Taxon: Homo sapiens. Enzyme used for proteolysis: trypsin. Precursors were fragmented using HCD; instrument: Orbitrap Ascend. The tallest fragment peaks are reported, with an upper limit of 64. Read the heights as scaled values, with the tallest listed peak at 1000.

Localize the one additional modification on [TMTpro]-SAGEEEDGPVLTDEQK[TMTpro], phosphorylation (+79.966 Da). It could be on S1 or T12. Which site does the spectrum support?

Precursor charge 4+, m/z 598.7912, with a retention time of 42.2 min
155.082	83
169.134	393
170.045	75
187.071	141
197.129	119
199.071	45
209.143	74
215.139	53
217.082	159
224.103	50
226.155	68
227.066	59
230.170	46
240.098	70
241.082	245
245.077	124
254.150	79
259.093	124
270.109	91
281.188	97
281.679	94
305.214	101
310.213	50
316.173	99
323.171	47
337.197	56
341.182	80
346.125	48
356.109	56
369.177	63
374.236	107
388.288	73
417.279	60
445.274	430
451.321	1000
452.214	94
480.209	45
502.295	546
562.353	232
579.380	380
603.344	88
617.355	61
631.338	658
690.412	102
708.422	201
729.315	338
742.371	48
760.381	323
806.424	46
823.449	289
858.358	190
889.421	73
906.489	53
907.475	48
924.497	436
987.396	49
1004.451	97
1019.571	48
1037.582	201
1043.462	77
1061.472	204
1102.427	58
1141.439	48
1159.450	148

Modification site S1, peptide [TMTpro]-S[Phospho]AGEEEDGPVLTDEQK[TMTpro]. The ion evidence from b4 at 729.315, y5 at 924.497 and y6 at 1037.582 matches a modified S1 and not a modification on T12.

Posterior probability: 0.99
Marked peaks: y1 (451.321), y2 (579.380), y3 (708.422), y4 (823.449), y5 (924.497), y6 (1037.582), y8^2 (617.355), b4 (729.315), b5 (858.358), b6 (987.396), b7 (1102.427), b8 (1159.450), y2-NH3 (562.353), y2-NH3^2 (281.679), y3-H2O (690.412), y4-NH3 (806.424), y5-H2O (906.489), y5-NH3 (907.475), y6-H2O (1019.571), b2-H3PO4 (445.274), b3-H3PO4 (502.295), b4-H3PO4 (631.338), b5-H3PO4 (760.381), b6-H3PO4 (889.421), b7-H3PO4 (1004.451), b8-H3PO4 (1061.472), b8-H2O (1141.439), GP internal (155.082), PV-CO internal (169.134), GE internal (187.071), PV internal (197.129), TD-H2O internal (199.071), LT internal (215.139), TD internal (217.082), ED-H2O internal (227.066), EE-H2O internal (241.082), ED internal (245.077), GPV internal (254.150), EE internal (259.093), DGP internal (270.109), PVL internal (310.213), TDE internal (346.125), DGPV internal (369.177), cleaved tag (305.214)